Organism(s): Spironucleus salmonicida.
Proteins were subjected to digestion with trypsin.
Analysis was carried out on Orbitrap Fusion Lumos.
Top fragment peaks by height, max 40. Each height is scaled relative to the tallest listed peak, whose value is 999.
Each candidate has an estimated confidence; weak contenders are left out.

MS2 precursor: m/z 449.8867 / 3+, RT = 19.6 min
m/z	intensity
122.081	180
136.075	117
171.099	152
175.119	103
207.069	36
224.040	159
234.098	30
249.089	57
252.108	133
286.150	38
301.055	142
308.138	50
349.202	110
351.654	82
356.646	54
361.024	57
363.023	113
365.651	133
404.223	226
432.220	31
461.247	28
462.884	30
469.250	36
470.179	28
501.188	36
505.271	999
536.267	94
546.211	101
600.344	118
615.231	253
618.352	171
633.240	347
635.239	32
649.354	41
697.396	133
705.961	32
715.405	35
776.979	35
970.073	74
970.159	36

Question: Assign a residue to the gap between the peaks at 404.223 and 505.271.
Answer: The peaks are 101.048 apart, matching threonine (T) with residue mass 101.048.

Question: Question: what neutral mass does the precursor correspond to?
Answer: 1346.638 Da, which is the difference m/z − 1.00728 multiplied by 3.

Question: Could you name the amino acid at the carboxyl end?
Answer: That is arginine (R).

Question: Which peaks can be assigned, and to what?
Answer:
y(1) +R: 175.12
y(3) +TQ: 404.22
y(4) +T: 505.27
y(5) +L: 618.35
y(6) +P: 715.41
b(3) +GGH: 252.11
b(5) +MY: 546.21
b(6) +S: 633.24
b(7)++ +P: 365.65
y(2)-NH3: 286.15
y(5)-H2O: 600.34
y(6)-H2O: 697.40
y(6)-H2O++: 349.20
b(3)-H2O: 234.10
b(6)-H2O: 615.23
b(7)-H2O++: 356.65
immonium Y: 136.08

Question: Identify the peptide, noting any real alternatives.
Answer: GGHMYSPLTTQR (prob. 0.99)

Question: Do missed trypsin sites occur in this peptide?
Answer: Missed cleavages: none.

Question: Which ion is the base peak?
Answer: Peak m/z 505.271 -> y(4): the last 4 residues (TTQR), charge 1+.

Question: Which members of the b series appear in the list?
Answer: b3, b5, b6 and b7.

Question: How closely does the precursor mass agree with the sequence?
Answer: With a calculated m/z of 449.8873, the error comes to -1.4 ppm.